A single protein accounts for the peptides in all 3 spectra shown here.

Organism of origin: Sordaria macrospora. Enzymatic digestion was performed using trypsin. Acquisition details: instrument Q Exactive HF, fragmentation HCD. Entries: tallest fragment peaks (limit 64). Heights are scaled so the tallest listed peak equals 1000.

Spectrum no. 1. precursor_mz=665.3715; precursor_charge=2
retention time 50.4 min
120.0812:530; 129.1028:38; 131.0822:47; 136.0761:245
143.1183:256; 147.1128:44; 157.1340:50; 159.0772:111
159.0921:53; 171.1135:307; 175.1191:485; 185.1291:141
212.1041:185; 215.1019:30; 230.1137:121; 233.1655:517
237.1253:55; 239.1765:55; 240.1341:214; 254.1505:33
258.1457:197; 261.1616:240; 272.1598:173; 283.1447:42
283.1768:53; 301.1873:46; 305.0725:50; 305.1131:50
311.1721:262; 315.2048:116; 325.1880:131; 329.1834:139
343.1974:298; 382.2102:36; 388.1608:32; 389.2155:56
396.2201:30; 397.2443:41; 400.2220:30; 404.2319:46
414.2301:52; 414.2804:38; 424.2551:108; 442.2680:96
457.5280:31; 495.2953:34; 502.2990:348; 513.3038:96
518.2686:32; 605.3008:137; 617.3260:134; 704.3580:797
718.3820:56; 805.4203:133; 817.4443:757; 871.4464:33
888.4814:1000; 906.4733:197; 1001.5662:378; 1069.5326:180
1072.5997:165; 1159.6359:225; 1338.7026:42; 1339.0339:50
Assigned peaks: 175.12 y1 +R, 389.22 y3 +VD, 502.30 y4 +I, 617.33 y5 +D, 704.36 y6 +S, 817.44 y7 +I, 888.48 y8 +A, 1001.57 y9 +L, 1072.60 y10 +A, 1159.64 y11 +S, 171.11 b2 +VA, 258.15 b3 +S, 329.18 b4 +A, 442.27 b5 +L, 513.30 b6 +A, 400.22 y7-H2O++, 871.45 y8-NH3, 240.13 b3-H2O, 311.17 b4-H2O, 424.26 b5-H2O, 495.30 b6-H2O, 143.12 a2, 301.19 a4, 131.08 AS-CO internal, 157.13 AL-CO internal, 159.08 AS internal, 185.13 AL internal, 212.10 ASA-H2O internal, 215.10 VD internal, 230.11 ASA internal, 254.15 SAL-H2O internal, 272.16 SAL internal, 343.20 ASAL internal
Assignment: VASALAISDIVDR (99%)

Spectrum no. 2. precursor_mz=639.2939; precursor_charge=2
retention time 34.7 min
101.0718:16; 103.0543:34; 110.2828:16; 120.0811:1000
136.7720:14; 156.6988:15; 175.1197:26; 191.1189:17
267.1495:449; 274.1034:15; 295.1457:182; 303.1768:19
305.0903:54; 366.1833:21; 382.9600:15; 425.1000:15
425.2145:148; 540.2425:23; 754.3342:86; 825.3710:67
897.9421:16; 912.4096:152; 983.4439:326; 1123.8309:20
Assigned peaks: 175.12 y1 +R, 425.21 y3 +YS, 540.24 y4 +D, 754.33 y6 +DV, 825.37 y7 +A, 912.41 y8 +S, 983.44 y9 +A, 295.15 b2 +FF, 366.18 b3 +A, 267.15 a2, 274.10 SAD internal, 120.08 imm. F
Assignment: FFASADVDYSR (99%)

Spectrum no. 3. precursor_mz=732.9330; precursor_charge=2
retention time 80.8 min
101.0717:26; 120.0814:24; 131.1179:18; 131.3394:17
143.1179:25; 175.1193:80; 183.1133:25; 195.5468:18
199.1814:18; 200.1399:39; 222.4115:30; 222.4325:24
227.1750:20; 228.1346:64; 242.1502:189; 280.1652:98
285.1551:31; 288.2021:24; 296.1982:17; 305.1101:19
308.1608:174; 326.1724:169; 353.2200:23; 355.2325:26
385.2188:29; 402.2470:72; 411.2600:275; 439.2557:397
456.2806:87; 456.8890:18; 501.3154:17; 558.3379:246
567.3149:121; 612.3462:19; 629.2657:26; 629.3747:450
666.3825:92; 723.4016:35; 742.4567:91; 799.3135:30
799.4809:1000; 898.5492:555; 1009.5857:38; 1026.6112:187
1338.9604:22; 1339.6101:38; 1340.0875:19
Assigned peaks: 175.12 y1 +R, 288.20 y2 +L, 402.25 y3 +N, 501.32 y4 +V, 558.34 y5 +G, 629.37 y6 +A, 742.46 y7 +I, 799.48 y8 +G, 898.55 y9 +V, 1026.61 y10 +Q, 326.17 b3 +(pyro)-QTL, 439.26 b4 +L, 567.31 b5 +Q, 666.38 b6 +V, 723.40 b7 +G, 385.22 y3-NH3, 612.35 y6-NH3, 1009.59 y10-NH3, 308.16 b3-H2O, 411.26 a4, 199.18 LL-CO internal, 200.14 QV-CO internal, 227.18 LL internal, 228.13 QV internal, 242.15 LQ internal, 285.16 QVG internal, 355.23 LLQ internal, 456.28 TLLQ internal, 101.07 imm. Q
Assignment: (pyro)-QTLLQVGIAGVNLR (99%)

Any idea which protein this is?
eIF-2-alpha kinase activator GCN1 (SMACR_07644, A0A8S8ZWV6).